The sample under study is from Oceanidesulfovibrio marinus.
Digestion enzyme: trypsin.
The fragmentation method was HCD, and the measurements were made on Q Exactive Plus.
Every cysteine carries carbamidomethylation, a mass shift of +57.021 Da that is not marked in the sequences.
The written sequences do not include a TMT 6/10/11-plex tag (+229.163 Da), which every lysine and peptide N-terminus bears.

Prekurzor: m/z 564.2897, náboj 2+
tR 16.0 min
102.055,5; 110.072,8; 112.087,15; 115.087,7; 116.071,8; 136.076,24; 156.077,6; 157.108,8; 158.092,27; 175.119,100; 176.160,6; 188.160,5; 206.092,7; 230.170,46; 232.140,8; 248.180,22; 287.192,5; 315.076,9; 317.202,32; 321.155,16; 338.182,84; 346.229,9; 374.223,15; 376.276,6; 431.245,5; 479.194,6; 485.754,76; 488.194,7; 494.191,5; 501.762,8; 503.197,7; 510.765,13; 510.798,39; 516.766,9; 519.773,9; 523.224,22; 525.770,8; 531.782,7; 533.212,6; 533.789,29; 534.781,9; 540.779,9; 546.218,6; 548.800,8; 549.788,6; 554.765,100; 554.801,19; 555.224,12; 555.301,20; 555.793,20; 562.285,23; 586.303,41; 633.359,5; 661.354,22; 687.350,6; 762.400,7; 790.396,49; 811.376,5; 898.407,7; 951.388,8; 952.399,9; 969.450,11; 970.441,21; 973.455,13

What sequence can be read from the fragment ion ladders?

Precursor m/z = 564.2897, charge = 2+, neutral mass = 1126.565 Da.

y series, C-terminal end first, starting from the mass of water plus a proton (19.018):
y1 175.119: +156.101 = R
y2 338.182: +163.063 = Y
y 811.376: +473.194 = residues left unassigned
Last y ion to whole peptide (MH+): 316.20 = S with the terminal +229.16

The b series goes from the N-terminus, and its starting value is a proton (1.007):
b1 317.202: +316.195 = S with the terminal +229.16
b2 374.223: +57.021 = G
b3 431.245: +57.022 = G
b4 562.285: +131.040 = M
b5 661.354: +99.069 = V
b6 790.396: +129.042 = E
Taking water and the last b ion from MH+ leaves 319.17 = possibly R + Y

We match the spectrum to SGGMVEYR, calculated mass 1126.564 Da.

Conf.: 99%
Explained peaks: 175.119 [y_1] | 338.182 [y_2] | 811.376 [y_7] | 317.202 [b_1] | 374.223 [b_2] | 431.245 [b_3] | 562.285 [b_4] | 661.354 [b_5] | 790.396 [b_6] | 157.108 [y_1-H2O] | 158.092 [y_1-NH3] | 321.155 [y_2-NH3] | 346.229 [a_2] | 633.359 [a_5] | 762.400 [a_6] | 523.224 [int(MVEY)] | 102.055 [imm(E)] | 112.087 [imm(R-NH3)] | 136.076 [imm(Y)] | 230.170 [whole tag]